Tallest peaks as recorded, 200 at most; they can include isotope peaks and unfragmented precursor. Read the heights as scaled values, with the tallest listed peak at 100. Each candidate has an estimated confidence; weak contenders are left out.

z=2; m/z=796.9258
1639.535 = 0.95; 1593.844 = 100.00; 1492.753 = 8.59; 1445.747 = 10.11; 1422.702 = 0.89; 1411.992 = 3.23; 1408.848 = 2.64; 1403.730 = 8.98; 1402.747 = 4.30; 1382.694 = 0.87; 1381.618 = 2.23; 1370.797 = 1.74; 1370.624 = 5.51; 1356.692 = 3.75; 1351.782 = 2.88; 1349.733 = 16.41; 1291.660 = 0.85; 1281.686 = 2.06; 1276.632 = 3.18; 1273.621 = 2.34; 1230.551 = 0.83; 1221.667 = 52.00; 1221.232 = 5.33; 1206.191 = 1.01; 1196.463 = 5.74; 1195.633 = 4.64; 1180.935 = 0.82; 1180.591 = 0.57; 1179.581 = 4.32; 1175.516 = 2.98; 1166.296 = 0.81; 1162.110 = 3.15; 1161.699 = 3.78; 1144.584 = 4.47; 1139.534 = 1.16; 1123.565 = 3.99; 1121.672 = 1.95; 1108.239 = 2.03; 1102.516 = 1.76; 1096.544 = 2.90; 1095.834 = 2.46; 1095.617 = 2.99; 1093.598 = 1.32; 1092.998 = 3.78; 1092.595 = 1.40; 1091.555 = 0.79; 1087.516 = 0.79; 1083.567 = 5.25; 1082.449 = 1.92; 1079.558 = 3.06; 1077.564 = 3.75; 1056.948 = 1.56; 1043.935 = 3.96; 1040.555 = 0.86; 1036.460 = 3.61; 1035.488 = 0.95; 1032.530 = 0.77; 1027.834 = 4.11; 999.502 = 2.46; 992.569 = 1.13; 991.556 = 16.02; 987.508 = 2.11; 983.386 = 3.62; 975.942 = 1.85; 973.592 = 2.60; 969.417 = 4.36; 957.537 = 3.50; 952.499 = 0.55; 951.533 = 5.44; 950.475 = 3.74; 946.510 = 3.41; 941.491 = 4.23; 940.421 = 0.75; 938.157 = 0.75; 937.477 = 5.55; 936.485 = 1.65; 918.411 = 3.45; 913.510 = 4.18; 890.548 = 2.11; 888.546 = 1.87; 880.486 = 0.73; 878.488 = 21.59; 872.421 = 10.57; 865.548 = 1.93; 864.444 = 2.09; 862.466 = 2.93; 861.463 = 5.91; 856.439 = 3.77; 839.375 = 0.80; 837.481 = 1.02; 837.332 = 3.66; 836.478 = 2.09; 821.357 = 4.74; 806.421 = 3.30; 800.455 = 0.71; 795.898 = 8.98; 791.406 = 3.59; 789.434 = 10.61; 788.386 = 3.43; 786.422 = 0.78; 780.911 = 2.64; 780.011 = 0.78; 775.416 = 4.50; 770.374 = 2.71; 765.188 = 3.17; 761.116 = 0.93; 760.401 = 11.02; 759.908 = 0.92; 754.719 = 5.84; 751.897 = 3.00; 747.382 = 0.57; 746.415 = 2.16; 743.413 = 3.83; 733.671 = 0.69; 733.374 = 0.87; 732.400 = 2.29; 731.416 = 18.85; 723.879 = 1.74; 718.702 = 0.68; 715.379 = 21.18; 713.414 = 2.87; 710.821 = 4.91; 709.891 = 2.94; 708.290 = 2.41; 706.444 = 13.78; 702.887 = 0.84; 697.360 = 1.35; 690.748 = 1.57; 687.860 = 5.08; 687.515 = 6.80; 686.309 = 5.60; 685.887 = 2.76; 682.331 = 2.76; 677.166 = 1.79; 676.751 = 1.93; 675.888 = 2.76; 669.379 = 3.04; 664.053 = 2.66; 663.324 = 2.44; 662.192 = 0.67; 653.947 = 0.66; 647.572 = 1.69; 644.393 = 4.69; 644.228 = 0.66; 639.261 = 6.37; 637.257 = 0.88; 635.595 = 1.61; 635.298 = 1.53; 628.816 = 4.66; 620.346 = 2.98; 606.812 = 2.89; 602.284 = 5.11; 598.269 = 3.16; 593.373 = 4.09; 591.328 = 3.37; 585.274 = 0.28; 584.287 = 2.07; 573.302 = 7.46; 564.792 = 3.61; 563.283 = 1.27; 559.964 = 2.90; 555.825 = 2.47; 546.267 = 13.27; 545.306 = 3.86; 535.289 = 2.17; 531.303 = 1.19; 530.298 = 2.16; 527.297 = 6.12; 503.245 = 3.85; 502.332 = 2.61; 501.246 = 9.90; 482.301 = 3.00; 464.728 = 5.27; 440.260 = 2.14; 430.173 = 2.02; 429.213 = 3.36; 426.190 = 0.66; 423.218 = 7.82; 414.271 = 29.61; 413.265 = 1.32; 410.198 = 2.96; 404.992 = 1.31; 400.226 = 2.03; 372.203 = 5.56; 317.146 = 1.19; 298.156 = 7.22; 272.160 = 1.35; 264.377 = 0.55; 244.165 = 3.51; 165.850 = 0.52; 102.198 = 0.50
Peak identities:
y(4)	414.271
y(5)	545.306
y(7)	731.416
y(8)	878.488
y(9)	991.556
y(10)	1092.595
y(11)	1221.667
y(12)	1349.733
b(2)	372.203
b(3)	501.246
b(4)	602.284
b(5)	715.379
b(9)	1179.581
b(10)	1276.632
b(12)²⁺	723.879
y(7)-H2O	713.414
y(8)-NH3	861.463
b(4)-H2O	584.287
b(4)-NH3	585.274
b(5)-H2O	697.360
b(6)-NH3²⁺	423.218
y(8)-NH3 M+1	862.466
y(10) M+1	1093.598
b(9) M+1	1180.591
Peptide: (cam)-WKETLFSVMPGLK (probable)
Modifications: carbamidomethylation on the N-terminus
Elemental formula: C75H117N17O19S
Theoretical neutral mass: 1591.8432 Da
Bond coverage: 10 of 12
Precursor neutral mass: 1591.837 Da
Order taken from the database: S7-V8, G11-L12

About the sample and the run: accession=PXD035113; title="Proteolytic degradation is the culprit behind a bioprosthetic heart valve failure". Sample from Homo sapiens. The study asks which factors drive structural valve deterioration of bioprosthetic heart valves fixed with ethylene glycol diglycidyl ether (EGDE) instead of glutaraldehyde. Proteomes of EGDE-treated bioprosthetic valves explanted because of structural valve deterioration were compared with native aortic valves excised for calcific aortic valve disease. The peptides come from proteins digested with trypsin. The mass spectrometer used for acquisition was maXis.